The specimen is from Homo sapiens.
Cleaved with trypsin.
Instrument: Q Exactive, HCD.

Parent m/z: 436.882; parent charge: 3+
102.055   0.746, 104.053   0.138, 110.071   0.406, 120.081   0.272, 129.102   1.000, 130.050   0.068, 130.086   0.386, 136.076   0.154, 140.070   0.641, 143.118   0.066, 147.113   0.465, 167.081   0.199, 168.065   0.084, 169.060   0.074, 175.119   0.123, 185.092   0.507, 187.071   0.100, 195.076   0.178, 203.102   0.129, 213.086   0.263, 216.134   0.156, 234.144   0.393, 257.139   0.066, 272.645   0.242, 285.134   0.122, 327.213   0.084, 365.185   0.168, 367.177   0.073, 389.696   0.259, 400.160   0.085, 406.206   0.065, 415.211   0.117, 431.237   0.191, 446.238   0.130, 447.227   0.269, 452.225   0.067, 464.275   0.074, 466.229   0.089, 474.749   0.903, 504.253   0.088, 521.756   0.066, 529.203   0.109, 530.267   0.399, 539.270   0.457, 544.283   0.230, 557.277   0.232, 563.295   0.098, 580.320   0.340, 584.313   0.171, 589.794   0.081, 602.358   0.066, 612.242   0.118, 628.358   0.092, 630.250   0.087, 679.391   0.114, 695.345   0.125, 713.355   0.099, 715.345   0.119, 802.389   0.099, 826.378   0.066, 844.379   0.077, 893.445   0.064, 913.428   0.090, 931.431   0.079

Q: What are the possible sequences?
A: HFDETVNRYK (0.95)

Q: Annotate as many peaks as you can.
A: 102.055 imm(E), 110.071 imm(H), 120.081 imm(F), 129.102 y_1-H2O+, 130.086 y_1-NH3+, 136.076 imm(Y), 147.113 y_1+, 257.139 a_2+, 285.134 b_2+, 400.160 b_3+, 446.238 y_7-H2O++, 529.203 b_4+, 563.295 y_4-NH3+, 580.320 y_4+, 612.242 b_5-H2O+, 630.250 b_5+, 679.391 y_5+

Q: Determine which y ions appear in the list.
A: y1, y4 and y5.

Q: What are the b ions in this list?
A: b2, b3, b4 and b5.

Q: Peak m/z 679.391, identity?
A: It is y_5+ at m/z 679.391: the last 5 residues (VNRYK), charge 1+.

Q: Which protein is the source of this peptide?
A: Dolichyl-diphosphooligosaccharide--protein glycosyltransferase subunit 1 (RPN1, P04843), residues 495 to 504.